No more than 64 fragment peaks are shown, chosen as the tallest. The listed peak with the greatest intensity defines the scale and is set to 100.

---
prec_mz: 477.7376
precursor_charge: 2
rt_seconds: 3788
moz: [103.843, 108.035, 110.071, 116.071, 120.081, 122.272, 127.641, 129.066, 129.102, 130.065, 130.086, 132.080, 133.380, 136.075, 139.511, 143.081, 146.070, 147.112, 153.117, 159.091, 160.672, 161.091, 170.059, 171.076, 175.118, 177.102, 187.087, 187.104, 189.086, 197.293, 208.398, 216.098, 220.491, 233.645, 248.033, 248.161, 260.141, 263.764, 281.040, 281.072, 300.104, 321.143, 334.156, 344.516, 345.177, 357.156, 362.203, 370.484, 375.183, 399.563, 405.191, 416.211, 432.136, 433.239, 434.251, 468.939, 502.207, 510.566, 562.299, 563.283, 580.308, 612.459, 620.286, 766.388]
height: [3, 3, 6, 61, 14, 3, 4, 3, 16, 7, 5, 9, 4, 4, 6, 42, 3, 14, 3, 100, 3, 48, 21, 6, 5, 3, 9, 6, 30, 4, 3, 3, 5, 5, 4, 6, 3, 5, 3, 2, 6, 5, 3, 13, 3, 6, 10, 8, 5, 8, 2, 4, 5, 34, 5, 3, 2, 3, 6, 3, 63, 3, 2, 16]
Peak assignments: y1 +K at 147.112, y2 +T at 248.161, y3 +N at 362.203, y4 +A at 433.239, y5 +F at 580.308, y6 +W at 766.388, b2 +ST at 189.086, y1-H2O at 129.102, y1-NH3 at 130.086, y3-NH3 at 345.177, y4-NH3 at 416.211, y5-H2O at 562.299, y5-NH3 at 563.283, y6-NH3 2+ at 375.183, b2-H2O at 171.076, b3-H2O at 357.156, a2 at 161.091, int. NT at 216.098, int. WF at 334.156, int. WFA at 405.191, F immonium at 120.081, W immonium at 159.091
Possible peptides: {"STWFANTK": "near certain"}
Molecular formula: C44H63N11O13
Calculated monoisotopic mass: 953.4607 Da
Explained intensity: 57%
Bonds covered: 6 of 7
Source protein: Small ribosomal subunit protein uS3 (rpsC, P0A7V5)
Position in protein: 20-27
Order not shown by the fragments: S1-T2

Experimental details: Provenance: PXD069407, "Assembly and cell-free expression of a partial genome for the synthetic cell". Sample conditions: material: cell-free expression reaction (PURE system); time: 16 h at 37 °C; extract: tryptic digest. The digest was prepared with trypsin. Spectra were acquired on Q Exactive.